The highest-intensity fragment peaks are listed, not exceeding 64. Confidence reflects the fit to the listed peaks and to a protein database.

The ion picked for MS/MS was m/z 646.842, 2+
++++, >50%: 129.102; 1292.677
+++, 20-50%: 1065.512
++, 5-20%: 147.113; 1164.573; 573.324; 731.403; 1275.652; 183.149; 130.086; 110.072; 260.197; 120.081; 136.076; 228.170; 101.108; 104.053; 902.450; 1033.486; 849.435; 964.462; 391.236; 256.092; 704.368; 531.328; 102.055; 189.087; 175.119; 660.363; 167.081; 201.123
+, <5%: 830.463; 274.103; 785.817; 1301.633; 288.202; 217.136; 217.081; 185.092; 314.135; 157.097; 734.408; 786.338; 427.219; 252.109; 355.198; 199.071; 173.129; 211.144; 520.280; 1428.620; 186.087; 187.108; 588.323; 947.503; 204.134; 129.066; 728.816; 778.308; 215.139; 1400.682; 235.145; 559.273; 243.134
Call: KVTDDLTEMLK - 99%
Mods: none | Backbone bonds with an ion: 9 of 10 | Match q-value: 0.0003 | Protein match: Elongation factor 1-delta (NEMVEDRAFT_v1g219557, A7SYL3) | Protein positions: 91-101 | Measured neutral mass: 1291.669 Da
Fragment matches:
* 147.113 = y1
* 260.197 = y2
* 391.236 = y3
* 520.280 = y4
* 734.408 = y6
* 849.435 = y7
* 964.462 = y8
* 1065.512 = y9
* 1164.573 = y10
* 228.170 = b2
* 559.273 = b5
* 902.450 = b8
* 1033.486 = b9
* 129.102 = y1-18
* 130.086 = y1-17
* 211.144 = b2-17
* 427.219 = b4-17
* 101.108 = a1
* 1292.677 = precursor
* 102.055 = imm(E)
* 104.053 = imm(M)

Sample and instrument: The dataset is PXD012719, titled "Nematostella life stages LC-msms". The origin of the sample is Nematostella vectensis. Protease: trypsin. Acquisition instrument: Q Exactive. The software merged each recognised isotope cluster into one peak at charge 1.